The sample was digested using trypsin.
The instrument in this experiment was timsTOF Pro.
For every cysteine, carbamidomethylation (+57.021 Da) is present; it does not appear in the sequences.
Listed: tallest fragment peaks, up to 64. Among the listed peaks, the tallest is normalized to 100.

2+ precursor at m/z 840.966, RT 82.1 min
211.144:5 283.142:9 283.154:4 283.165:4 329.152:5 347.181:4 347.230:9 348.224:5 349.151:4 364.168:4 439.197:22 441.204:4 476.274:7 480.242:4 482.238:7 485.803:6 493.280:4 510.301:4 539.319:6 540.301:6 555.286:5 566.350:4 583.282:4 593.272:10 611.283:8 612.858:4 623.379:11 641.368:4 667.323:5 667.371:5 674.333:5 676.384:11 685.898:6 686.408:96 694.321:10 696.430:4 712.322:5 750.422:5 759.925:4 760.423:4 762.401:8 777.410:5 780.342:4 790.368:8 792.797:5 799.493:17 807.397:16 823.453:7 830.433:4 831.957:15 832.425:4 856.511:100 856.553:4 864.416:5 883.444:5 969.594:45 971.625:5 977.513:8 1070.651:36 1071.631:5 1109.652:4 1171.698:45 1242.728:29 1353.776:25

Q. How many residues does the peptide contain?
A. It has 15 residues.

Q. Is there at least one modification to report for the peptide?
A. No, nothing to report.

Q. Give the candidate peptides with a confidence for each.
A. YFQATTLGLPLEISK
Probability correct: 0.99

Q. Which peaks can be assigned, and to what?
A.
y3: 347.230
y4: 476.274
y6: 686.408
y7: 799.493
y8: 856.511
y9: 969.594
y10: 1070.651
y11: 1171.698
y12: 1242.728
y13^2: 685.898
b3: 439.197
b5: 611.283
b6: 712.322
y12-H2O^2: 612.858
y13-NH3: 1353.776
y14-H2O^2: 750.422
b5-H2O: 593.272
b6-H2O: 694.321
b7-H2O: 807.397
b8-H2O: 864.416
b9-H2O: 977.513
a2: 283.142
parent-H2O^2: 831.957
int(LP): 211.144
int(PLEIS): 540.301

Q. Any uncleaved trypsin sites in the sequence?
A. Zero missed sites.